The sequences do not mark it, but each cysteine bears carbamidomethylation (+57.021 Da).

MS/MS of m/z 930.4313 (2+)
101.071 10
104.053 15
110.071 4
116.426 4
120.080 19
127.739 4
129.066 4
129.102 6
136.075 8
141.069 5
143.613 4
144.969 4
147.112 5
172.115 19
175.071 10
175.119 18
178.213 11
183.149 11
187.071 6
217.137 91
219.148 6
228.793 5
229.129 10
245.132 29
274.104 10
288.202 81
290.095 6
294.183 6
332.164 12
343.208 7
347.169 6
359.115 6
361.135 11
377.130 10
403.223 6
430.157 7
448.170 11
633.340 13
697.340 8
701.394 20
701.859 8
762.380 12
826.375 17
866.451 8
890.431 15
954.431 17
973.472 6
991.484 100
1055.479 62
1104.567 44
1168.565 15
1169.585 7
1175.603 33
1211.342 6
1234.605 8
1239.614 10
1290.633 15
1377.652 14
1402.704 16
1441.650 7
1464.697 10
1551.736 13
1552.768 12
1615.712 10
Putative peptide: MLSSSDAITQEFM[+15.9949]DLR
Reliability: weak, 50%
Alternative assignments: MISSSDAITQEFM[+15.9949]DLR - weak, 50%
These differ only by I and L, which have the same mass.
Precursor neutral mass: 1858.848 Da
Peak labels (first sequence): {"immonium Q": 101.071, "immonium M": 104.053, "immonium F": 120.080, "SS internal": 175.071, "y1": 175.119, "DA internal": 187.071, "a2": 217.137, "b2": 245.132, "SDA internal": 274.104, "y2": 288.202, "SSD internal": 290.095, "b3": 332.164, "SSDA internal": 361.135, "SSSD internal": 377.130, "y3": 403.223, "y5": 697.340, "y6-CH4SO": 762.380, "y6": 826.375, "y7-CH4SO": 890.431, "y7": 954.431, "y8-CH4SO": 991.484, "y8": 1055.479, "y9-CH4SO": 1104.567, "y9": 1168.565, "y10-CH4SO": 1175.603, "y10": 1239.614, "y11-CH4SO": 1290.633, "y12": 1441.650, "y13-CH4SO": 1464.697, "y14-CH4SO": 1551.736, "y14": 1615.712}

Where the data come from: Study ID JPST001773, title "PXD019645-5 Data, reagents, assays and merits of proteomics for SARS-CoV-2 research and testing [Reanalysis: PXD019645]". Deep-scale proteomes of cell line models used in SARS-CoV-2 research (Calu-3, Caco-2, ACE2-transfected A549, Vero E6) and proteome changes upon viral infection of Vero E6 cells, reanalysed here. Protease for the digest: trypsin. The instrument was Orbitrap Fusion Lumos.